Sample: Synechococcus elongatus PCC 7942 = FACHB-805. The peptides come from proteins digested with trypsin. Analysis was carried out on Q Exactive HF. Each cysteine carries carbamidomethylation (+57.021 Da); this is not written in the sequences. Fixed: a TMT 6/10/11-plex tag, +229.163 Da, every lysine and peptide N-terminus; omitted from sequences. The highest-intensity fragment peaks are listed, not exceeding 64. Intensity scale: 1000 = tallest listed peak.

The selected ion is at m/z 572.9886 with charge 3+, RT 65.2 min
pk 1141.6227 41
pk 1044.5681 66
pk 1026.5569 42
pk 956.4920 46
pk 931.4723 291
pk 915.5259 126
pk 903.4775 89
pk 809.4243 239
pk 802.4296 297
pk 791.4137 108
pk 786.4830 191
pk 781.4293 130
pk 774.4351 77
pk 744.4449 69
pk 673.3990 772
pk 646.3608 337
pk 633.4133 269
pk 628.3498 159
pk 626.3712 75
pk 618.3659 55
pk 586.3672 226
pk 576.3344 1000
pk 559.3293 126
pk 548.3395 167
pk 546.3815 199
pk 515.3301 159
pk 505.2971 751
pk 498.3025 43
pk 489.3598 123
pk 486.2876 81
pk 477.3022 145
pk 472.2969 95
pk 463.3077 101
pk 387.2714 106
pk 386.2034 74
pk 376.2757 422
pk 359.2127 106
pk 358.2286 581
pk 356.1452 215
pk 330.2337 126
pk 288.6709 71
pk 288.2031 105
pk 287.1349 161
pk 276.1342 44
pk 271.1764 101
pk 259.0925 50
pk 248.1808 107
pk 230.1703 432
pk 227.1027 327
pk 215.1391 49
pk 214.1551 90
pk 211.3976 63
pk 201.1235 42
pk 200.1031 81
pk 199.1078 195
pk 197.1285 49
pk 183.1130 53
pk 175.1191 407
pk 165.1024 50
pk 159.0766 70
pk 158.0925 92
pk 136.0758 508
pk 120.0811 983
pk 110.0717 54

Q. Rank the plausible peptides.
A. QFAPEEISAQVLR
Match probability: 99%
Not ruled out: none

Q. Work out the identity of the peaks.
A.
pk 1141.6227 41 y10
pk 1044.5681 66 unknown
pk 1026.5569 42 unknown
pk 956.4920 46 unknown
pk 931.4723 291 b6
pk 915.5259 126 y8
pk 903.4775 89 a6
pk 809.4243 239 unknown
pk 802.4296 297 b5
pk 791.4137 108 unknown
pk 786.4830 191 y7
pk 781.4293 130 unknown
pk 774.4351 77 a5
pk 744.4449 69 unknown
pk 673.3990 772 unknown
pk 646.3608 337 unknown
pk 633.4133 269 unknown
pk 628.3498 159 unknown
pk 626.3712 75 unknown
pk 618.3659 55 unknown
pk 586.3672 226 y5
pk 576.3344 1000 b3
pk 559.3293 126 unknown
pk 548.3395 167 a3
pk 546.3815 199 unknown
pk 515.3301 159 y4
pk 505.2971 751 b2
pk 498.3025 43 y4-NH3
pk 489.3598 123 unknown
pk 486.2876 81 unknown
pk 477.3022 145 a2
pk 472.2969 95 unknown
pk 463.3077 101 unknown
pk 387.2714 106 y3
pk 386.2034 74 internal-SAQV
pk 376.2757 422 unknown
pk 359.2127 106 unknown
pk 358.2286 581 b1
pk 356.1452 215 internal-PEE
pk 330.2337 126 a1
pk 288.6709 71 unknown
pk 288.2031 105 y2
pk 287.1349 161 internal-SAQ
pk 276.1342 44 unknown
pk 271.1764 101 y2-NH3
pk 259.0925 50 internal-EE
pk 248.1808 107 unknown
pk 230.1703 432 intact tag
pk 227.1027 327 internal-PE
pk 215.1391 49 unknown
pk 214.1551 90 unknown
pk 211.3976 63 unknown
pk 201.1235 42 internal-IS
pk 200.1031 81 internal-AQ
pk 199.1078 195 internal-PE-CO
pk 197.1285 49 unknown
pk 183.1130 53 internal-IS-H2O
pk 175.1191 407 y1
pk 165.1024 50 unknown
pk 159.0766 70 internal-SA
pk 158.0925 92 y1-NH3
pk 136.0758 508 unknown
pk 120.0811 983 immonium F
pk 110.0717 54 unknown

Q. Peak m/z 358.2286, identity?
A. The peak at m/z 358.2286 is b1: the first residue (Q), charge 1+.

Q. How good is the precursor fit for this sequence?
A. The calculated value is m/z 572.9876, and the resulting error is +1.8 ppm.

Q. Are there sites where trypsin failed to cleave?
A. No.

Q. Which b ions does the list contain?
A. b1, b2, b3, b5 and b6.